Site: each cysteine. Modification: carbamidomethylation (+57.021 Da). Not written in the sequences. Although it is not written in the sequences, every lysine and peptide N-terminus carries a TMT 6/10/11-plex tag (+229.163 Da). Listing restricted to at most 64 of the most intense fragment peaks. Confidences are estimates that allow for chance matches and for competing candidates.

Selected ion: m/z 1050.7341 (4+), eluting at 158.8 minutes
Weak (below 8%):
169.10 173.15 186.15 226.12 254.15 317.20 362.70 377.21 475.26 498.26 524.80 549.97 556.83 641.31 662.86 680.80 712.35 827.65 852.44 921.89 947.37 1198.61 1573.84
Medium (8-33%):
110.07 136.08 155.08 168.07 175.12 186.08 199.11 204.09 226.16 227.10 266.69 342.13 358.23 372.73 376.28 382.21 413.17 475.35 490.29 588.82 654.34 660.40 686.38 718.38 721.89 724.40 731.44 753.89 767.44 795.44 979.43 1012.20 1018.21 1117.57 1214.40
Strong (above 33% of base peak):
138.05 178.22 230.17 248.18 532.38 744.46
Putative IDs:
  M(+15.99)LPHAPGVQMQAIPEDAIPEES(+79.97)GDEDEEDPDKR [90%]
Mods: oxidation on M1 and phosphorylation on S22 | Molecular formula: C168[13C]8H278N43[15N]2O67PS2 | Theoretical neutral mass: 4198.9118 Da | Error: -1.1 ppm | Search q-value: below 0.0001 | Species: Mus musculus | Measured neutral mass: 4198.907 Da | Order not fixed by the main ion series: P3-H4, P6-G7, I13-D26, E27-D29, P30-D31
Matched peaks: {"y1+": 175.12, "y2+": 532.38, "y2++": 266.69, "y4+": 744.46, "y4++": 372.73, "y7+": 1117.57, "b1+": 377.21, "b2+": 490.29, "b4+": 724.40, "b4++": 362.70, "b5+": 795.44, "b7++": 475.26, "b8++": 524.80, "b9++": 588.82, "b10++": 654.34, "b11++": 718.38, "b12++": 753.89, "y15-H3PO4++": 979.43, "b4-CH4SO+": 660.40, "b5-CH4SO+": 731.44, "a5+": 767.44, "int APG": 226.12, "int PGV": 254.15, "int PED": 342.13, "int PGVQ": 382.21, "int PEDA": 413.17, "int PGVQMQ": 641.31, "H immonium": 110.07, "cleaved tag": 230.17}

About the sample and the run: The sample material stems from Mus musculus. The sample: strain: mouse embryonic fibroblasts; material: cells; medium: 25 mM glucose medium; extract: Fe-NTA phosphopeptide enrichment; mixed genotypes: IRE1 knockout and IRE1 knockout with IRE1-HA re-expression. For digestion, trypsin was used. Note that the data were acquired on Orbitrap Fusion Lumos with HCD fragmentation.